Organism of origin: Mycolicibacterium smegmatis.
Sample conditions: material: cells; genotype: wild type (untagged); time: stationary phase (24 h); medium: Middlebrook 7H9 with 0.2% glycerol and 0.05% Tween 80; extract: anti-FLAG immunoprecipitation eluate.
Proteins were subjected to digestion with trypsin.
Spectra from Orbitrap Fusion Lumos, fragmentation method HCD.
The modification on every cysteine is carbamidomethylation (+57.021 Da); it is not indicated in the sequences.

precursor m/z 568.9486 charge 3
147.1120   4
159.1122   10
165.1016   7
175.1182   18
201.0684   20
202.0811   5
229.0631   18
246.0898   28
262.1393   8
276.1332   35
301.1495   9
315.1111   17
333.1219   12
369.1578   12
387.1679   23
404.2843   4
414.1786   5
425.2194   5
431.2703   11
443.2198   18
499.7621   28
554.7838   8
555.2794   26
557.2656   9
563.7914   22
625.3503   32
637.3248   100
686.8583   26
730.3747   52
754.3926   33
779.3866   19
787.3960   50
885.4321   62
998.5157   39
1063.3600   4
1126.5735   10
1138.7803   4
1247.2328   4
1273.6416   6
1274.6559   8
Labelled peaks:
- 637.3248: y10^2+
- 885.4321: y7
- 730.3747: y12^2+
- 787.3960: y13^2+
- 998.5157: y8
- 276.1332: FQ internal
- 754.3926: y6
- 625.3503: y5
- 246.0898: b2
- 499.7621: y8^2+
- 686.8583: y11^2+
- 555.2794: y9-NH3^2+
- 563.7914: y9^2+
- 175.1182: y1
- 229.0631: b2-NH3
- 443.2198: y7^2+
- 315.1111: b3-H2O
- 333.1219: b3
- 431.2703: y3
- 1126.5735: y9
- 301.1495: NSV internal
- 1274.6559: y10 isotope
- 554.7838: y9-H2O^2+
- 1273.6416: y10
- 202.0811: NS internal
- 414.1786: b4-H2O
Top hit: MNSVFQIMEGHQKR (confidence 99%)
PTMs: none
Calculated mass: 1703.8236 Da
Error: +0.2 ppm
Share of listed intensity explained: 83%
Cleavages seen: 11 of 13
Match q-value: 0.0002
Observed mass: 1703.824 Da
Residues whose order the peaks leave open: G10-H11, Q12-K13